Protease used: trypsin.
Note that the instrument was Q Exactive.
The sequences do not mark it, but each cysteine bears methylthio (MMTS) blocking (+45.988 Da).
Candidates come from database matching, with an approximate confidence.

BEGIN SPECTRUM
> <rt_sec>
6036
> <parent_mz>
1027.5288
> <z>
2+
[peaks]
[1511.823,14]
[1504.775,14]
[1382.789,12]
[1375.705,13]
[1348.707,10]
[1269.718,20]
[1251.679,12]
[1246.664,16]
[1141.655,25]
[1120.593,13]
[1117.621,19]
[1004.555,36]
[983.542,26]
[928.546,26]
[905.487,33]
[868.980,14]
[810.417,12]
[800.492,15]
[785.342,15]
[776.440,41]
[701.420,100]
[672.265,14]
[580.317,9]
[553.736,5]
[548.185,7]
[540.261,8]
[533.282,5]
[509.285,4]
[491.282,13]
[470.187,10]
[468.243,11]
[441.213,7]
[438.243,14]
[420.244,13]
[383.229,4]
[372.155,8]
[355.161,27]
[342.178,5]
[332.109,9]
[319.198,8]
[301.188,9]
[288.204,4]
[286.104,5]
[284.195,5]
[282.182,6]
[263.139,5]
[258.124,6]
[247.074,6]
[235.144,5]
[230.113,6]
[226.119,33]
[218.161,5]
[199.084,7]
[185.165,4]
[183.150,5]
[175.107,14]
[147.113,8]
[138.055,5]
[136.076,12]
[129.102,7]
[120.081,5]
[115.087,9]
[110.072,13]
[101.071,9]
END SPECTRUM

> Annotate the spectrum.
- y1, 147.113
- y3, 319.198
- y4, 420.244
- y5, 491.282
- y7, 701.420
- y8, 800.492
- y9, 928.546
- y11, 1141.655
- y12, 1269.718
- y13, 1382.789
- y16++, 868.980
- b6, 672.265
- b7, 785.342
- y1-H2O, 129.102
- y3-H2O, 301.188
- int. PIA, 282.182
- int. QNV, 342.178
- int. PQE, 355.161
- int. PIAT, 383.229
- int. PQEL, 468.243
- int. DPQE, 470.187
- imm Q, 101.071

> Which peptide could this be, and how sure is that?
AMDPQELQNVQVPIATTAK (confident, 99%)
Apparently also in the isolation window: DTSEDMEELVEPVAAHGPK, 2+, precursor 1027.48. Ions: y4 438.243, y5 509.285, b5 548.185, y6 580.317, y8 776.440, y9 905.487, y10 1004.555